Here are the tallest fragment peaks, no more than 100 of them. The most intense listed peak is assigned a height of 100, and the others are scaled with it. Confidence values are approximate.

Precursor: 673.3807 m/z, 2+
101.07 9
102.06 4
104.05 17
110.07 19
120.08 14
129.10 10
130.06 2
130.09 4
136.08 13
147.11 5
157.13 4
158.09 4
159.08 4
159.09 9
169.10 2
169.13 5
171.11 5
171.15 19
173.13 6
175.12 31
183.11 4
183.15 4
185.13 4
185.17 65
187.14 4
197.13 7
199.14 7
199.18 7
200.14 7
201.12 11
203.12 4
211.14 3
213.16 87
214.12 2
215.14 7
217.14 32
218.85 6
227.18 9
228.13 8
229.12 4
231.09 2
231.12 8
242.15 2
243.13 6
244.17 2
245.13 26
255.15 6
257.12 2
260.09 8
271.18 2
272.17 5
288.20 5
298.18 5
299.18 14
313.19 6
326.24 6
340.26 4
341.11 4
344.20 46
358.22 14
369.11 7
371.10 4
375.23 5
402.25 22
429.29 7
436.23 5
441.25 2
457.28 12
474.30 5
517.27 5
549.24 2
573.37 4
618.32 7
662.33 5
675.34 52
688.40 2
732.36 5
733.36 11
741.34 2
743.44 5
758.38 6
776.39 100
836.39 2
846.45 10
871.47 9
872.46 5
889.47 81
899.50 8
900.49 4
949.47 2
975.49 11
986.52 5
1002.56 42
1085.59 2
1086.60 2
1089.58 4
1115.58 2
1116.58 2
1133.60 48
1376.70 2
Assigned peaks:
175.12: y(1)
288.20: y(2)
402.25: y(3)
517.27: y(4)
618.32: y(5)
675.34: y(6)
776.39: y(7)
889.47: y(8)
1002.56: y(9)
1133.60: y(10)
213.16: b(2)
344.20: b(3)
457.28: b(4)
158.09: y(1)-NH3
271.18: y(2)-NH3
758.38: y(7)-H2O
871.47: y(8)-H2O
436.23: y(8)-H2O(2+)
1116.58: y(10)-NH3
185.17: a(2)
429.29: a(4)
159.08: int(TG)
187.14: int(LT-CO)
197.13: int(LT-H2O)
199.18: int(LL-CO)
200.14: int(NI-CO)
203.12: int(VM-CO)
215.14: int(LT)
217.14: int(ML-CO)
227.18: int(LL)
228.13: int(NI)
231.12: int(VM)
245.13: int(ML)
358.22: int(MLL)
104.05: M immonium
Proposed sequence: LVMLLTGTDNIR
Probability correct: 0.99
Elemental formula: C58H104N16O18S; Calculated monoisotopic mass: 1344.7435 Da; Backbone bonds with an ion: 10 of 11; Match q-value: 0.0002; Measured neutral mass: 1344.747 Da

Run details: Proteins were cut into peptides with trypsin. Analysis was carried out on Q Exactive.